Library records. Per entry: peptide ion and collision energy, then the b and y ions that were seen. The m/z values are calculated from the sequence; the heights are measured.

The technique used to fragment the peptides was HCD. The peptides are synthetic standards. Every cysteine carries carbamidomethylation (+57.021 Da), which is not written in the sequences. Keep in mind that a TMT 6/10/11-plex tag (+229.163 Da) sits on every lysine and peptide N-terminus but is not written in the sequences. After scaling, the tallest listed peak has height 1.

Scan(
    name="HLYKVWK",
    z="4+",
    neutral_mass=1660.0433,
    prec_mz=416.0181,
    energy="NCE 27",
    mz_array=[184.118,240.660,281.681,322.192,331.215,334.216,367.229,376.276,429.266,480.313,500.821,509.844,550.355,562.355,591.376,647.918,661.423],
    intensity_array=[0.06,0.06,0.04,0.13,0.03,1.00,0.67,0.52,0.05,0.28,0.46,0.47,0.22,0.47,0.15,0.01,0.09],
    label=["b1++","b2++","y2++","b3++","y3++","b4+++","b1","y1","b6+++","b2","b4++","y4++","b5++","y2","y5++","y6++","y3"]
)

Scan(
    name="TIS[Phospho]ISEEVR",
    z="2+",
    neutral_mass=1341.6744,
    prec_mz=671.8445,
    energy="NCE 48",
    mz_array=[175.119,274.187,331.218,403.230,444.302,532.273,619.305,732.389],
    intensity_array=[1.00,0.92,0.57,0.13,0.22,0.04,0.06,0.04],
    label=["y1","y2","b1","y3","b2","y4","y5","y6"]
)

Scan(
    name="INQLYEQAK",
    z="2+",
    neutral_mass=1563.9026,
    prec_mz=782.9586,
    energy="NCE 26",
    mz_array=[343.254,376.276,447.313,457.297,575.371,585.356,611.835,698.440,704.414,861.503,867.477,980.561,990.546,1108.620,1118.604,1189.641,1222.663],
    intensity_array=[1.00,0.66,0.44,0.34,0.62,0.52,0.02,0.74,0.59,0.40,0.83,0.39,0.46,0.19,0.28,0.29,0.80],
    label=["b1","y1","y2","b2","y3","b3","y8++","b4","y4","b5","y5","y6","b6","y7","b7","b8","y8"]
)

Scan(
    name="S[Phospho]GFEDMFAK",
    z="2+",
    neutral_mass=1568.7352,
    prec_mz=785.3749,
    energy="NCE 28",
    mz_array=[376.276,397.169,447.313,594.381,601.258,725.422,730.301,840.449,845.328,969.491,976.368,1123.437,1173.581,1194.474],
    intensity_array=[0.71,0.65,0.41,0.32,0.18,1.00,0.24,0.27,0.60,0.17,0.12,0.09,0.43,0.09],
    label=["y1","b1","y2","y3","b3","y4","b4","y5","b5","y6","b6","b7","y8","b8"]
)

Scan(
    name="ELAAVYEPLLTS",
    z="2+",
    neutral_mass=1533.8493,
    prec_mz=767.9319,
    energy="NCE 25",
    mz_array=[207.098,320.182,359.213,472.297,530.318,543.334,614.371,659.361,713.440,876.503,1005.545,1102.598,1215.682,1328.766],
    intensity_array=[0.08,0.05,0.01,0.01,0.30,0.03,0.08,0.03,0.36,0.17,1.00,0.01,0.17,0.03],
    label=["y2","y3","b1","b2","y5","b3","b4","y6","b5","b6","b7","b8","b9","b10"]
)

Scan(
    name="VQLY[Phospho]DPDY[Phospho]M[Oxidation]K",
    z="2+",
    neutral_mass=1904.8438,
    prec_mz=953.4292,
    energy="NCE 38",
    mz_array=[329.239,376.276,457.297,489.714,523.311,570.381,766.341,813.411,928.438,978.421,1025.491,1093.447,1140.518,1383.547],
    intensity_array=[0.89,0.48,0.85,0.02,0.05,0.35,0.09,0.22,1.00,0.21,0.02,0.02,0.21,0.02],
    label=["b1","y1","b2","y5++","y2","b3","y3","b4","b5","y5","b6","y6","b7","b8"]
)

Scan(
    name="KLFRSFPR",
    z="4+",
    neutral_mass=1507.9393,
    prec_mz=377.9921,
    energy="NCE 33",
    mz_array=[175.119,272.172,294.218,335.232,350.760,364.243,413.266,419.240,424.294,461.767,506.272],
    intensity_array=[0.56,1.00,0.33,0.44,0.89,0.22,0.44,0.22,0.44,0.33,0.78],
    label=["y1","y2","b1++","b4+++","b2++","b5+++","b6+++","y3","b3++","y7++","y4"]
)

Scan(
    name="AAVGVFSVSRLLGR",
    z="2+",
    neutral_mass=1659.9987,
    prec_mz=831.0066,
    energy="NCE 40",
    mz_array=[175.119,232.140,301.207,345.224,372.244,471.313,528.334,595.854,602.356,614.410,627.403,645.388,658.898,680.907,701.442,715.440,743.951,774.471,800.510,861.503,887.542,960.572,1034.611,1047.604,1133.679,1190.700,1203.705,1289.769,1360.806],
    intensity_array=[0.28,0.04,0.52,0.02,0.66,1.00,0.30,0.03,0.14,0.04,0.30,0.03,0.03,0.05,0.03,0.07,0.12,0.20,0.04,0.14,0.06,0.05,0.21,0.06,0.13,0.11,0.04,0.06,0.04],
    label=["y1","y2","b1","y3","b2","b3","b4","y11++","b10++","y5","b5","y12++","b11++","y13++","y6","b12++","b13++","b6","y7","b7","y8","b8","y9","b9","y10","y11","b10","y12","y13"]
)

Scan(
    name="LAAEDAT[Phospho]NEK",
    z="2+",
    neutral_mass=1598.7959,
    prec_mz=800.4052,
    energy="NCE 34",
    mz_array=[343.254,376.276,414.291,485.328,505.318,614.371,619.361,729.398,986.439],
    intensity_array=[0.77,0.72,0.55,0.36,0.18,0.30,0.53,1.00,0.05],
    label=["b1","y1","b2","b3","y2","b4","y3","b5","y6"]
)

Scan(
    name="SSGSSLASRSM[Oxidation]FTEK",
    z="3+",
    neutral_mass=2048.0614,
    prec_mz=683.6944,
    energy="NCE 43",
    mz_array=[317.202,376.276,404.234,461.256,505.318,531.791,548.288,606.366,635.320,748.404,753.434,819.441,906.473,1062.574],
    intensity_array=[0.30,0.63,0.14,0.20,0.51,0.06,0.37,0.20,1.00,0.43,0.11,0.31,0.18,0.04],
    label=["b1","y1","b2","b3","y2","b9++","b4","y3","b5","b6","y4","b7","b8","b9"]
)